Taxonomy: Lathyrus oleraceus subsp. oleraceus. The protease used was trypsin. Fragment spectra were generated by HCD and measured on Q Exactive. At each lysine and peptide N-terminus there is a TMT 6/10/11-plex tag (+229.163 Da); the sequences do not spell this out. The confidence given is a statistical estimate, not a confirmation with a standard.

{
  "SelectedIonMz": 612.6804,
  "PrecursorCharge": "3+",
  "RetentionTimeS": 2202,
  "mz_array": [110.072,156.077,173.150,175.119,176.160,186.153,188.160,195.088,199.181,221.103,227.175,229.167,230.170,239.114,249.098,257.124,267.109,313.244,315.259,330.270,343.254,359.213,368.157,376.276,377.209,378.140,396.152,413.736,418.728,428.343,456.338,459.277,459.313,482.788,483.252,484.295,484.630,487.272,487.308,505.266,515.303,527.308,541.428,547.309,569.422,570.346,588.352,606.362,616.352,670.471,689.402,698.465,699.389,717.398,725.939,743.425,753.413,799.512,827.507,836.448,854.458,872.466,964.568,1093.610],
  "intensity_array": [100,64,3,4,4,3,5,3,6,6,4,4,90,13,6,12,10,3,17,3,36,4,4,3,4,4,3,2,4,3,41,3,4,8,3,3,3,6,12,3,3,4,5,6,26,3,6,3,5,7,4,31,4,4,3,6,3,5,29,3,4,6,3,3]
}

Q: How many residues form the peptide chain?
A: The peptide has 11 residues.

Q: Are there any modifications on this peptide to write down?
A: Modifications to report: none.

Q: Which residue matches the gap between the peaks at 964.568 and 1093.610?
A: Observed 129.042, residue mass 129.043, matched to glutamate (E).

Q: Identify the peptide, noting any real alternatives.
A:
1. ILLEEHEKETH [secure, 99%]

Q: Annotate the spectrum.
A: [(156.077, "y1"), (257.124, "y2"), (743.425, "y4"), (872.466, "y5"), (505.266, "y6(2+)"), (343.254, "b1"), (456.338, "b2"), (569.422, "b3"), (698.465, "b4"), (827.507, "b5"), (964.568, "b6"), (482.788, "b6(2+)"), (1093.610, "b7"), (547.309, "b7(2+)"), (725.939, "b8(2+)"), (239.114, "y2-H2O"), (368.157, "y3-H2O"), (854.458, "y5-H2O"), (315.259, "a1"), (428.343, "a2"), (541.428, "a3"), (670.471, "a4"), (799.512, "a5"), (199.181, "int(LL-CO)"), (227.175, "int(LL)"), (249.098, "int(EH-H2O)"), (267.109, "int(EH)"), (378.140, "int(EEH-H2O)"), (396.152, "int(EEH)"), (459.313, "int(EK-CO)"), (487.308, "int(EK)"), (570.346, "int(KET-H2O)"), (588.352, "int(KET)"), (616.352, "int(EKE)"), (717.398, "int(EKET)"), (753.413, "int(EHEK)"), (110.072, "immonium H"), (230.170, "intact tag")]

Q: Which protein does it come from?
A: Provicilin (P02855, Pisum sativum), residues 8 to 18 (other genes whose proteins hold it: 4).

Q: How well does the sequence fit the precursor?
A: With a calculated m/z of 612.6804, the error comes to 0.0 ppm.

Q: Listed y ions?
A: y1, y2, y4, y5 and y6.